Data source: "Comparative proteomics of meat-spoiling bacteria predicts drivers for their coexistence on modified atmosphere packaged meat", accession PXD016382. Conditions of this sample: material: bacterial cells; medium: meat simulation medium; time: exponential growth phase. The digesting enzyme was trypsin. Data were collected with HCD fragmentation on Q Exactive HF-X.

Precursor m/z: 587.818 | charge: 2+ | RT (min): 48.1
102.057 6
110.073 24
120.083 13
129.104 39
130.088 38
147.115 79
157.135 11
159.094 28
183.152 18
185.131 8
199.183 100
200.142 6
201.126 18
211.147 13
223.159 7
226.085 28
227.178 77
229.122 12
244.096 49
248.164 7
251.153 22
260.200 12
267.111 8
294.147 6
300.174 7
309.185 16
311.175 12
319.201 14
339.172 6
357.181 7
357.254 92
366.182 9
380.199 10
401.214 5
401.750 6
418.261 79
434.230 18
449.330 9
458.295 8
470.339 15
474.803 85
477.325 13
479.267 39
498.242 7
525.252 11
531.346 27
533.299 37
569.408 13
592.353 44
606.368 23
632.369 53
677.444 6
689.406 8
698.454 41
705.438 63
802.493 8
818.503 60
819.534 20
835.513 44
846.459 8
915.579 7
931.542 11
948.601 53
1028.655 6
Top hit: ENIWVVDATK (prob. 99%)
Calculated monoisotopic mass: 1173.6030 Da
Share of listed intensity explained: 27%
Order not fixed by the main ion series: E1-N2
Ion assignments: 102.057 (a1) | 129.104 (y1-H2O) | 130.088 (y1-NH3) | 147.115 (y1) | 159.094 (immonium W) | 226.085 (b2-H2O) | 244.096 (b2) | 248.164 (y2) | 319.201 (y3) | 339.172 (b3-H2O) | 357.181 (b3) | 401.214 (y7-NH3²⁺) | 434.230 (y4) | 525.252 (b4-H2O) | 533.299 (y5) | 632.369 (y6) | 931.542 (y8)
Another precursor seems to contribute: IILHEVIPIK, 2+, precursor 587.89. Ions: 227.178 (b2) | 260.200 (y2) | 357.254 (y3) | 470.339 (y4) | 477.325 (b4) | 569.408 (y5) | 606.368 (b5) | 698.454 (y6) | 705.438 (b6) | 835.513 (y7) | 915.579 (b8) | 948.601 (y8)